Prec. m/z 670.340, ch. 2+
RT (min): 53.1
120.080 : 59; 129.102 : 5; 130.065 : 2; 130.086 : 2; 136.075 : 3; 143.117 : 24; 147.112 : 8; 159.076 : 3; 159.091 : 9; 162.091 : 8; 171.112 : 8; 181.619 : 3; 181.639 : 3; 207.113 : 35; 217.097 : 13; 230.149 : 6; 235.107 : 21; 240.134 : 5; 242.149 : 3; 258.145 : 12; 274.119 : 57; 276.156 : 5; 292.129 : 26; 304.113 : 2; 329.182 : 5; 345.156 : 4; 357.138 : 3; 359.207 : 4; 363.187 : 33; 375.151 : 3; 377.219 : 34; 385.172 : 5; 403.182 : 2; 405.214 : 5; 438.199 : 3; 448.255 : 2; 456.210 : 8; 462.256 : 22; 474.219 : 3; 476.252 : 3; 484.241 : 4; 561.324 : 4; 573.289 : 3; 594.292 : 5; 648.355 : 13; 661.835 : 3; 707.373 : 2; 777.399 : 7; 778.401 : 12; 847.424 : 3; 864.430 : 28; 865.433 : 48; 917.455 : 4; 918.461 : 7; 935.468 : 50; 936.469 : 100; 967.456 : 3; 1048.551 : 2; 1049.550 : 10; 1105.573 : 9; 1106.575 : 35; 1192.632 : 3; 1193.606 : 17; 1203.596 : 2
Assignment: FSGIASESVVSEK (confidence 99%)
Modified residues: none; Molecular formula: C58H94N14O22; Explained intensity: 61%; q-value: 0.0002; Measured neutral mass: 1338.665 Da
Annotated peaks:
- 120.080: immonium F
- 129.102: y1-H2O+
- 130.086: y1-NH3+
- 143.117: internal GI-CO
- 147.112: y1+
- 159.076: internal AS
- 171.112: internal GI
- 207.113: a2+
- 217.097: b2-H2O+
- 235.107: b2+
- 242.149: internal GIA
- 258.145: y2-H2O+
- 274.119: b3-H2O+
- 276.156: y2+
- 292.129: b3+
- 304.113: internal SES
- 329.182: internal SGIA
- 363.187: y3+
- 375.151: internal ASES
- 377.219: a4+
- 403.182: internal SESV
- 405.214: b4+
- 448.255: a5+
- 462.256: y4+
- 476.252: b5+
- 561.324: y5+
- 648.355: y6+
- 777.399: y7+
- 864.430: y8+
- 917.455: y9-H2O+
- 935.468: y9+
- 1048.551: y10+
- 1105.573: y11+

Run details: Species sampled: Arabidopsis thaliana. Conditions of this sample: genotype: DCS3 overexpression (HA tag); treatment: immunoprecipitation bait DCS3 (HA tag). Cleavage enzyme: trypsin. Recorded with HCD fragmentation (instrument: Orbitrap Fusion).